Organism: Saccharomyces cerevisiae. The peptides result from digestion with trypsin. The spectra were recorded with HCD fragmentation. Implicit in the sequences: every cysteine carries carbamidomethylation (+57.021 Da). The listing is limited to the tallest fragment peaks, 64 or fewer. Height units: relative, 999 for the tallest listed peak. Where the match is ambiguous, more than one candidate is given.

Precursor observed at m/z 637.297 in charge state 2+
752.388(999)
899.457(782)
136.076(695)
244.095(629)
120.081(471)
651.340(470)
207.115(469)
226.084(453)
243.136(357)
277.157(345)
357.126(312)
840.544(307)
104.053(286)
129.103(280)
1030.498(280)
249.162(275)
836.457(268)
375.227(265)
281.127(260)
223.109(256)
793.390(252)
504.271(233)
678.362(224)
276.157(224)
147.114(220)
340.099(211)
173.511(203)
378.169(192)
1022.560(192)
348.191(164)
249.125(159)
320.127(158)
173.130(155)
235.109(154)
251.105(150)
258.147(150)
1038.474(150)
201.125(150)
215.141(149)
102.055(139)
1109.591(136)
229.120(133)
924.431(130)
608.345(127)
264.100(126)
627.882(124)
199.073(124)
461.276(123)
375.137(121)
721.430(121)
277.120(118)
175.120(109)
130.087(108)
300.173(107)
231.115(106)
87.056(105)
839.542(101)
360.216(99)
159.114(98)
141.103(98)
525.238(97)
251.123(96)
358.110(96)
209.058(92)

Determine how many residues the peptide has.
Peptide length = 10 residues.

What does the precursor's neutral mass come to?
1272.579 Da; that is (m/z − 1.00728) times 2.

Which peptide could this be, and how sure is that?
1. ENMFTFEVEK (confident, 99%)

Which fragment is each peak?
y1 (147.114); y2 (276.157); y3 (375.227); y4 (504.271); y5 (651.340); y6 (752.388); y7 (899.457); y8 (1030.498); b2 (244.095); b3 (375.137); y1-H2O (129.103); y1-NH3 (130.087); y2-H2O (258.147); b2-H2O (226.084); b3-H2O (357.126); b3-NH3 (358.110); a1 (102.055); internal EV-CO (201.125); internal EV (229.120); internal FT-H2O (231.115); internal FT (249.125); internal FE (277.120); internal TFE (378.169); internal FTFE (525.238); imm(N) (87.056); imm(M) (104.053); imm(F) (120.081)